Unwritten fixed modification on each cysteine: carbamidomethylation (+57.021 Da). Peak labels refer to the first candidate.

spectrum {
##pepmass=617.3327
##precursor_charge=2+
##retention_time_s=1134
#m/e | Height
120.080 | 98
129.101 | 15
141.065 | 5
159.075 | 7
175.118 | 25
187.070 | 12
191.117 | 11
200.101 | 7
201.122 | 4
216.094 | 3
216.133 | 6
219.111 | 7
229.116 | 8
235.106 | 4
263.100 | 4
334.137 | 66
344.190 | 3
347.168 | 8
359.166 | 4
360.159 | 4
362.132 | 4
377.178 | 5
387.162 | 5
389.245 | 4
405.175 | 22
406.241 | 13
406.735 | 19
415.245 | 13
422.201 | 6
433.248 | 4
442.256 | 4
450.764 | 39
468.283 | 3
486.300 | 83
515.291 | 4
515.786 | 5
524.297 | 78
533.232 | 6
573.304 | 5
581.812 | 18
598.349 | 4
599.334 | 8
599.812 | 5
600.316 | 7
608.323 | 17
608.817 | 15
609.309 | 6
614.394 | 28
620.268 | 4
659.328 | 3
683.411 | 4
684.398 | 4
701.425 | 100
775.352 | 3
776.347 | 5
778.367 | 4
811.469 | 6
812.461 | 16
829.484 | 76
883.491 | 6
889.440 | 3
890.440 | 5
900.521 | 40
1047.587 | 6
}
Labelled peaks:
y1 +R	175.12
y3 +TL	389.25
y4 +P	486.30
y5 +K	614.39
y6 +S	701.43
y7 +Q	829.48
y7²⁺	415.25
y8 +A	900.52
y8²⁺	450.76
y9 +F	1047.59
y9²⁺	524.30
y10²⁺ +D	581.81
b2 +AD	187.07
b3 +F	334.14
b4 +A	405.18
b5 +Q	533.23
b6 +S	620.27
y6-H2O	683.41
y6-NH3	684.40
y7-H2O	811.47
y7-NH3	812.46
y7-H2O²⁺	406.24
y7-NH3²⁺	406.74
y8-NH3	883.49
y9-H2O²⁺	515.29
y9-NH3²⁺	515.79
b4-H2O	387.16
a2	159.08
a4	377.18
precursor-H2O²⁺	608.32
precursor-NH3²⁺	608.82
int. FA-CO	191.12
int. AQ	200.10
int. QS	216.09
int. SK	216.13
int. FA	219.11
int. DF-CO	235.11
int. DF	263.10
int. QSK	344.19
int. FAQ	347.17
imm. F	120.08
Best match: ADFAQSKPTLR - 0.99
Modified residues: none; Elemental formula: C54H88N16O17; Explained intensity: 88%; Stretches of unproven order: T9-L10

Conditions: The proteins were cleaved with trypsin. MS/MS on Orbitrap Exploris 480, fragmentation by HCD.